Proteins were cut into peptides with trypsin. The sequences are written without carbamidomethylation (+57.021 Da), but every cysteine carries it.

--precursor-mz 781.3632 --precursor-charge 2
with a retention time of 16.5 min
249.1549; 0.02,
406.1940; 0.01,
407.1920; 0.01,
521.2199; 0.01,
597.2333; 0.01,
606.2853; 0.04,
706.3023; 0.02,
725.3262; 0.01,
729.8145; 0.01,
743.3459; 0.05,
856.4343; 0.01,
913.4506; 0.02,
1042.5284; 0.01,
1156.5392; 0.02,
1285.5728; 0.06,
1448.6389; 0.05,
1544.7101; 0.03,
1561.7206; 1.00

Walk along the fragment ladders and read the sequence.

Neutral precursor mass: 1560.712 Da, from m/z 781.3632 at charge 2+.

The y-ion series, read from the C-terminus, with a start of 19.018 (water plus a proton):
y(n) 606.2853: +587.2675 = a gap of unknown composition
y(n) 743.3459: +137.0606 = H
y(n) 856.4343: +113.0884 = L/I
y(n) 913.4506: +57.0163 = G
y(n) 1156.5392: +243.0886 = possibly D + Q, or E + N, or G + W
y(n) 1285.5728: +129.0336 = E
y(n) 1448.6389: +163.0661 = Y
The gap from the last y ion to the whole peptide (MH+) is 113.08, which corresponds to L/I

Start at 1.007 (a proton) and follow the b series from the N-terminus:
b(n) 406.1940: +405.1867 = a gap of unknown composition
b(n) 521.2199: +115.0259 = D
b(n) 706.3023: +185.0824 = possibly A + N, or G + Q

From b 521.2199, y 913.4506 and the neutral mass: 128.06 = Q

Partial sequence: LYEDQGLH[587.2675 Da]. Any L could be I.

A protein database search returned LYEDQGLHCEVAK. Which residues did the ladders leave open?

C[+57.0215]EVAK weighs 587.274, for the gap of 587.2675.
Total: 1560.724 Da calculated, 1560.712 Da from the precursor.

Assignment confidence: very strong, 99%
Matched peaks: 249.15 a2; 406.19 b3; 521.22 b4; 606.29 y5; 706.30 b6; 725.33 y6-H2O; 743.35 y6; 856.43 y7; 913.45 y8; 1156.54 y10; 1285.57 y11; 1448.64 y12; 1561.72 prec